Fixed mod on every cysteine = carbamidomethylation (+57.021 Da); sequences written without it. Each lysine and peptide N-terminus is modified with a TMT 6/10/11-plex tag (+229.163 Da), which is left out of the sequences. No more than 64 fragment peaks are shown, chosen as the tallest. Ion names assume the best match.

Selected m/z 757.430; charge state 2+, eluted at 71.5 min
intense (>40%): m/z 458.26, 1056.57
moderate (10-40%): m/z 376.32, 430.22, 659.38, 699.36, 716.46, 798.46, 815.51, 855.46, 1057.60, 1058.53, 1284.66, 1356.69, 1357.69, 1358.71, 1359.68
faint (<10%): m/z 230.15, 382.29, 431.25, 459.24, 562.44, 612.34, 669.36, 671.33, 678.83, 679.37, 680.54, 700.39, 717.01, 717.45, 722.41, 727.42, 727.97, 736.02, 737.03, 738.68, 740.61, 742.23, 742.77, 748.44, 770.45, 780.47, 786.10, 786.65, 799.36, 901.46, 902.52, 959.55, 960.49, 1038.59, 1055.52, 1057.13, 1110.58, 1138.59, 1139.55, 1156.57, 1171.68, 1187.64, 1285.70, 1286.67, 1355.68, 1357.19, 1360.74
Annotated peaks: 376.32 (y1), 430.22 (a2), 458.26 (b2), 459.24 (b2 isotope), 562.44 (y2), 612.34 (b4), 659.38 (y3), 671.33 (a5), 699.36 (b5), 700.39 (b5 isotope), 716.46 (y4), 748.44 (prec-H2O^2+), 770.45 (a6), 780.47 (b6-H2O), 798.46 (b6), 799.36 (b6 isotope), 815.51 (y5), 855.46 (b7), 902.52 (y6), 959.55 (y7), 960.49 (y7 isotope), 1038.59 (y8-H2O), 1056.57 (y8), 1110.58 (a9), 1138.59 (b9), 1139.55 (b9 isotope), 1187.64 (y9)
Best match: PMPGSVGPWK
Match confidence: 99%
Mods: only the fixed ones; Elemental formula: C65[13C]8H114N14[15N]2O16S; Explained intensity: 57%; Bond coverage: 9 of 9; Protein's organism: Bos taurus; Neutral mass: 1512.845 Da

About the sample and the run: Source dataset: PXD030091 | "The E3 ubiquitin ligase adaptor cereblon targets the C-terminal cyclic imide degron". Organisms in this study: Homo sapiens and Bos taurus. The study maps C-terminal cyclic imide post-translational modifications in proteins and tests whether the E3 ligase adaptor cereblon recognises them as degrons. Proteomes of tissues (red blood cells, bovine lens) and human cell lines were profiled by TMT-labelled quantitative proteomics to see how cereblon regulates these modifications globally. The sample: material: eye lens; extract: tryptic peptides, high-pH reversed-phase fraction; fraction: 4. Proteolysis was carried out with trypsin. Spectra from Orbitrap Fusion Lumos, fragmentation method CID. The fragment scans are low resolution (about ±0.5 m/z).